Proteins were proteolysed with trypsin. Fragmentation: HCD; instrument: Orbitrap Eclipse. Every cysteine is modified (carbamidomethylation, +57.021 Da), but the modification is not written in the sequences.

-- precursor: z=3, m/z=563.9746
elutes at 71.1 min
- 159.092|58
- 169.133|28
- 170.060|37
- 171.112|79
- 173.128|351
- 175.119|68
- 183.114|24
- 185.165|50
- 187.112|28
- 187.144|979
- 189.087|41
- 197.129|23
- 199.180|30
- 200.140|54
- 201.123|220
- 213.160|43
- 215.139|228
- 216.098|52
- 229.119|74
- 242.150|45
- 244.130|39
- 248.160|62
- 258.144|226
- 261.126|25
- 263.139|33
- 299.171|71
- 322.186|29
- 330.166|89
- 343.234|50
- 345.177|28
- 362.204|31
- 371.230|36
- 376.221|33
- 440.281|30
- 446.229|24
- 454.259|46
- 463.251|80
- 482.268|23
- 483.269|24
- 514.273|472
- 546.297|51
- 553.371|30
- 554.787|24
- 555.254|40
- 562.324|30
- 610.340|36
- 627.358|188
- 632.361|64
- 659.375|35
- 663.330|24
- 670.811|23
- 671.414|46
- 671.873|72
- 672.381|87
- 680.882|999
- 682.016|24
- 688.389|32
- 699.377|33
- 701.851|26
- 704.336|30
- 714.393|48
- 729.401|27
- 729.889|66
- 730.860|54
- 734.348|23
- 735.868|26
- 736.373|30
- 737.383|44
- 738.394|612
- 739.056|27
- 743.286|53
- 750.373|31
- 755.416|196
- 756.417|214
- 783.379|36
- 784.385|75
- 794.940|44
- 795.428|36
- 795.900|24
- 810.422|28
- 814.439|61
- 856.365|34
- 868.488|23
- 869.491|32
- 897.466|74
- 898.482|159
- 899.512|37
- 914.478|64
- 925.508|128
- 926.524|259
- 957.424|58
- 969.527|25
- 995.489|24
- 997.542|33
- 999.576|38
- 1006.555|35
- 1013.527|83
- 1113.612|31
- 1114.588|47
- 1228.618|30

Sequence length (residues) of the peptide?
Length: 15 residues.

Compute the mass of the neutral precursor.
Applying (m/z − 1.00728) × 3 yields 1688.902 Da.

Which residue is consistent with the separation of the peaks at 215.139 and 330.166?
Between the peaks lies a gap of 115.027, matching aspartate (D), for which the residue mass is 115.027.

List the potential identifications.
1) TLDPTRPVTFVTNTK - 99%

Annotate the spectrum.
{"187.144": "a2", "197.129": "b2-H2O", "215.139": "b2", "216.098": "int(TN)", "229.119": "int(LD)", "248.160": "y2", "330.166": "b3", "345.177": "y3-NH3", "362.204": "y3", "446.229": "y4-NH3", "454.259": "y12³⁺", "463.251": "y4", "482.268": "b9-H2O²⁺", "562.324": "y5", "632.361": "y11²⁺", "671.873": "y12-H2O²⁺", "672.381": "y12-H2O²⁺ iso1", "680.882": "y12²⁺", "729.889": "y13-NH3²⁺", "738.394": "y13²⁺", "794.940": "y14²⁺", "1006.555": "y9"}
Likely co-fragmented peptide: SLGLQLPGGQR, charge 2, m/z 563.32; its peaks: y1 175.119, b2 201.123, b3 258.144, b4 371.230, y5 514.273, y6 627.358, y7 755.416